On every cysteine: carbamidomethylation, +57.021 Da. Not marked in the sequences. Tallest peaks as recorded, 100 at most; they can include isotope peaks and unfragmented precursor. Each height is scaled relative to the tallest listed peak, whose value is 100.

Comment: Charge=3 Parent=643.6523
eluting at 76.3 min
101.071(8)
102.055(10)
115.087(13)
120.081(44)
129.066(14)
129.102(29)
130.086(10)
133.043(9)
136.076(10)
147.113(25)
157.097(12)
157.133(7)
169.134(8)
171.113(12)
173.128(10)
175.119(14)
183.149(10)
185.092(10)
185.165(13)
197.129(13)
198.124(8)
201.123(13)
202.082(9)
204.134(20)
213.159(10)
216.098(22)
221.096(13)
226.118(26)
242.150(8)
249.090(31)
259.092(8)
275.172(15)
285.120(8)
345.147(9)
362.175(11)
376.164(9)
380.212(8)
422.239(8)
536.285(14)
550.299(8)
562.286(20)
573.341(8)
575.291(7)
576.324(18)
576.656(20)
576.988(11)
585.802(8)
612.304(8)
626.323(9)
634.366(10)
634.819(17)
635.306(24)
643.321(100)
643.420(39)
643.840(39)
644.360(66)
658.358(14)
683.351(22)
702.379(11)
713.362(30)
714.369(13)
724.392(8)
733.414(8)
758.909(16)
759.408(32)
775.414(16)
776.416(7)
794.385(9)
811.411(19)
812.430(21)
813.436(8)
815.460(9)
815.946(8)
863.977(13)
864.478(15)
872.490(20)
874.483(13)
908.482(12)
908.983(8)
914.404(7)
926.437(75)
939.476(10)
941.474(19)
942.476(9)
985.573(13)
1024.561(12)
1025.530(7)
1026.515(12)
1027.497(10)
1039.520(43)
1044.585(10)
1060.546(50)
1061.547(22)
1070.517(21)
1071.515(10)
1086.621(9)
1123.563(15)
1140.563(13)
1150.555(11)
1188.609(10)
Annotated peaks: 101.071 is Imm-Q | 102.055 is Imm-E | 120.081 is Imm-F | 129.102 is y1-18 | 130.086 is y1-17 | 133.043 is Imm-C(cam) | 147.113 is y1 | 157.133 is a2 | 562.286 is y10(2+) | 724.392 is y6 | 939.476 is y8 | 1026.515 is y9 | 1123.563 is y10
Ranked matches:
1. IACVSAGFPSSQTFTEVK [fairly confident]
Calculated mass: 1927.9350 Da
Share of listed intensity explained: 13%
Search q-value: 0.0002
Looks chimeric with: M[+15.9949]TIDQFNFAGK, 2+, precursor 644.31. Ions: 204.134 is y2 | 249.090 is b2 | 275.172 is y3 | 362.175 is b3 | 422.239 is y4 | 536.285 is y5 | 683.351 is y6 | 811.411 is y7 | 926.437 is y8 | 1039.520 is y9 | 1140.563 is y10

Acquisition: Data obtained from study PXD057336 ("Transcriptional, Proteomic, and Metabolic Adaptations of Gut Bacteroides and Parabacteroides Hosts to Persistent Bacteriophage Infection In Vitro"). The digestion used trypsin. For these measurements the instrument was Orbitrap Exploris 480 and fragmentation was done by HCD.